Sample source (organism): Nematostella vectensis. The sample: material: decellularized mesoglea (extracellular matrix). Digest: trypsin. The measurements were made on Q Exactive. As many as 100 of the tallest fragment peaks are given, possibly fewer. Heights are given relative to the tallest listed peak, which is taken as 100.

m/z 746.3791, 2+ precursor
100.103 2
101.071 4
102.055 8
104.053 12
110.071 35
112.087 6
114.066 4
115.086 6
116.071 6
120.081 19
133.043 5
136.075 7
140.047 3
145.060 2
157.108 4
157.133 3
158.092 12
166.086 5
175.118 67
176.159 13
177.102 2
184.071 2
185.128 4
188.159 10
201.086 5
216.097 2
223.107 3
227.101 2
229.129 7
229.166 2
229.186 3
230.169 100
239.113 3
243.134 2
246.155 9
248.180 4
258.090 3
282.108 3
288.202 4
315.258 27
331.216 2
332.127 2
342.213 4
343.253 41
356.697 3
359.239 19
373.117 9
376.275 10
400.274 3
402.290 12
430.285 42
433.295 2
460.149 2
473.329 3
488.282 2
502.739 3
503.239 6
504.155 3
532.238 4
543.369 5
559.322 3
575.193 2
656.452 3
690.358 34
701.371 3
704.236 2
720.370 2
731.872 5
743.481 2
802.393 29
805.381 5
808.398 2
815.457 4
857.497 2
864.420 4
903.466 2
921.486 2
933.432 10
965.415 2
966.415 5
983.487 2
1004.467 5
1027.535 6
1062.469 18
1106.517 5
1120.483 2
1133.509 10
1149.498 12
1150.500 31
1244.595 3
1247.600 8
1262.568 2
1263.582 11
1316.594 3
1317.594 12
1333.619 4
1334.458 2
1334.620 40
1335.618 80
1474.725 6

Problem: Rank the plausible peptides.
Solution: [TMT6plex]-LSPC[Carbamidomethyl]DMAELAR
ID confidence: firm, 99%

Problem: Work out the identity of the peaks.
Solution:
230.169: whole tag
175.118: y_1
430.285: b_2
343.253: b_1
690.358: y_6
802.393: b_5
315.258: a_1
359.239: y_3
1062.469: y_9
158.092: y_1-NH3
104.053: M immonium
402.290: a_2
1149.498: y_10
1133.509: b_8
933.432: b_6
246.155: y_2
373.117: int. PC[Carbamidomethyl]D
102.055: E immonium
229.129: y_2-NH3
112.087: R-NH3 immonium
1004.467: b_7
805.381: y_7
133.043: C(cam) immonium
342.213: y_3-NH3
157.108: y_1-H2O
504.155: int. PC[Carbamidomethyl]DM
559.322: y_5
460.149: int. SPC[Carbamidomethyl]D
575.193: int. PC[Carbamidomethyl]DMA
965.415: y_8
332.127: int. MAE
704.236: int. PC[Carbamidomethyl]DMAE
488.282: y_4

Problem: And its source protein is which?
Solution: AMP deaminase (NEMVEDRAFT_v1g188407, A7SD62), residues 517 to 527.

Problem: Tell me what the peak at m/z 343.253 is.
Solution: The m/z 343.253 peak is b_1, meaning the first residue (L), charge 1+.